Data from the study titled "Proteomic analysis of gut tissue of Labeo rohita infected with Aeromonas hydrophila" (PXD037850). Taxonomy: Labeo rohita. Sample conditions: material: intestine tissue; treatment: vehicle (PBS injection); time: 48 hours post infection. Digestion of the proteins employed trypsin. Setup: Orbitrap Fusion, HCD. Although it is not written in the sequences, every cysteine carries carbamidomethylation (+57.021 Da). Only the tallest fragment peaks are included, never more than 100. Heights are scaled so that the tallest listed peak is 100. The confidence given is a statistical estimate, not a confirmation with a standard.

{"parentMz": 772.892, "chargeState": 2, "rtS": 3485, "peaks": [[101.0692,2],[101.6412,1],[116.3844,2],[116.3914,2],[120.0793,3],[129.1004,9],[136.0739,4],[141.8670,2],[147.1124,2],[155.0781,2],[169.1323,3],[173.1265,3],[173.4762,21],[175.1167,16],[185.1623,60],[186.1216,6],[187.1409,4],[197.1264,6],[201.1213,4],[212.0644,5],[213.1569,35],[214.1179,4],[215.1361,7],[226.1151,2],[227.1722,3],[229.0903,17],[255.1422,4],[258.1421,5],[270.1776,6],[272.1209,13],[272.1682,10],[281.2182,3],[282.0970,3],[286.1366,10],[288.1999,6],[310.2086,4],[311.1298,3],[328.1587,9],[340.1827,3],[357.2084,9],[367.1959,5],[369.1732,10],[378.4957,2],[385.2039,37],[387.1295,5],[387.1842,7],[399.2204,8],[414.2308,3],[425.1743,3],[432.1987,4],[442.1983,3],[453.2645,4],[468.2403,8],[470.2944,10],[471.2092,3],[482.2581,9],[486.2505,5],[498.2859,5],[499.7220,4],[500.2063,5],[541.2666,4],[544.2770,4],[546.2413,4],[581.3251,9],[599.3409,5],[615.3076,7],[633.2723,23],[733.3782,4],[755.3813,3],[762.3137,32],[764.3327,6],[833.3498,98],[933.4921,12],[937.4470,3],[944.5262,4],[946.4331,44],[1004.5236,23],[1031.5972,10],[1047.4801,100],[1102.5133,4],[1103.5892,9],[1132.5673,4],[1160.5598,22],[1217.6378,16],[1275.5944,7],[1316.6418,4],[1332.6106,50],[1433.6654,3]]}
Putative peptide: LVGDITIAESNCPR
ID confidence: 99%
Share of listed intensity explained: 67% | Protein's organism: Labeo rohita | Residues whose order the peaks leave open: L1-V2
Peak identities: y1 at 175.1167, y2 at 272.1682, y3 at 432.1987, y4 at 546.2413, y5 at 633.2723, y6 at 762.3137, y7 at 833.3498, y8 at 946.4331, y9 at 1047.4801, y10 at 1160.5598, y11 at 1275.5944, y12 at 1332.6106, b2 at 213.1569, b3 at 270.1776, b4 at 385.2039, b5 at 498.2859, b6 at 599.3409, y2-NH3 at 255.1422, b4-H2O at 367.1959, b6-H2O at 581.3251, a2 at 185.1623, a4 at 357.2084, a5 at 470.2944, int IT-CO at 187.1409, int IT-H2O at 197.1264, int IT at 215.1361, int VGD at 272.1209, int GDI at 286.1366, int GDIT at 387.1842